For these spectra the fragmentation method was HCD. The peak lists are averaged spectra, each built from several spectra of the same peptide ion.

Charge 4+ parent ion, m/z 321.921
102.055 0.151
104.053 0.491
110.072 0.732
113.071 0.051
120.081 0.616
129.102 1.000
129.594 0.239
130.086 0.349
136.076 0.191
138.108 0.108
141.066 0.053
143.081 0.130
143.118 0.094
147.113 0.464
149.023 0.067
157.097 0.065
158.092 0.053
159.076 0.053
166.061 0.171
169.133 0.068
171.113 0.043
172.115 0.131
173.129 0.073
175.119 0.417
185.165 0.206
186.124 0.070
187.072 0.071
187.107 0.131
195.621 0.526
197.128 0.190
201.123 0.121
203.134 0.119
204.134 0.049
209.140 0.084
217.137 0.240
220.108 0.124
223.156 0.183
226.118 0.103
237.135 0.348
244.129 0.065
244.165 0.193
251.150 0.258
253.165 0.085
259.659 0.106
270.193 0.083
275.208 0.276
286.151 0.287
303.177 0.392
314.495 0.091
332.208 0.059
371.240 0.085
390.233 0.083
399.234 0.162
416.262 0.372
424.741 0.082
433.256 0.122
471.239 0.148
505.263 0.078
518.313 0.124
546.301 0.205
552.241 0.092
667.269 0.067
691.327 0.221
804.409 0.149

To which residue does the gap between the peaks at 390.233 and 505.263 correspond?
gap=115.030; residue=aspartate (D); residue mass=115.027

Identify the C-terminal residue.
The residue is lysine (K).

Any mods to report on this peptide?
No modifications to list.

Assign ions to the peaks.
[(129.102, "y1-18"), (110.072, "imm(H)"), (195.621, "y3^2+"), (104.053, "imm(M)"), (147.113, "y1"), (130.086, "y1-17"), (275.208, "y2"), (217.137, "a2"), (129.594, "y2-17^2+"), (691.327, "y6"), (102.055, "imm(E)"), (804.409, "y7"), (471.239, "y8^2+"), (187.107, "y3-17^2+"), (138.108, "y2^2+"), (314.495, "y8^3+"), (390.233, "y3"), (505.263, "y4"), (244.129, "y4-18^2+")]

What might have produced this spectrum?
MLVHLGEDDKK, 99%